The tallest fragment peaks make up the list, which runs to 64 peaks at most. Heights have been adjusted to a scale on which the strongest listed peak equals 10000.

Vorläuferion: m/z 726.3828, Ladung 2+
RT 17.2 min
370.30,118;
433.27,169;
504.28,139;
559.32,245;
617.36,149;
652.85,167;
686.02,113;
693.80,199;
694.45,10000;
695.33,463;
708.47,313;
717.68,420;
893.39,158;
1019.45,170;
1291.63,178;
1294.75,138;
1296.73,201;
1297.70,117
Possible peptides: {"(+304.21)-QALM(+15.99)EQQQR": "fairly confident, 90%"}
PTMs: a TMTpro tag on the N-terminus and oxidation on M4
Elemental formula: C53[13C]7H103N17[15N]2O20S
Calculated mass: 1450.7523 Da
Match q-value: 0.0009
Organism: Homo sapiens
Measured neutral mass: 1450.751 Da
Assigned peaks:
370.30,118 [n/a];
433.27,169 [b(1)];
504.28,139 [b(2)];
559.32,245 [y(4)];
617.36,149 [b(3)];
652.85,167 [n/a];
686.02,113 [n/a];
693.80,199 [n/a];
694.45,10000 [n/a];
695.33,463 [n/a];
708.47,313 [n/a];
717.68,420 [n/a];
893.39,158 [b(5)];
1019.45,170 [n/a];
1291.63,178 [n/a];
1294.75,138 [n/a];
1296.73,201 [n/a];
1297.70,117 [n/a]

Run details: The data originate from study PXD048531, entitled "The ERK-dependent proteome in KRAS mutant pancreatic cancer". The material is from Homo sapiens. Urea lysis, reduction/alkylation, LysC/trypsin digestion, TMTpro 16-plex labelling, high-pH RP fractionation (24 proteome fractions; Fe-NTA then TiO2 phosphoenrichment), nanoLC C18 120 min on Orbitrap Fusion Lumos, SPS-MS3 for proteome, HCD MS2 for phosphoproteome. Peptides were produced with trypsin as the protease. Instrument used: Orbitrap Fusion Lumos. Fragmentation used: CID. Fragment masses are of low resolution, good to about 0.5 m/z.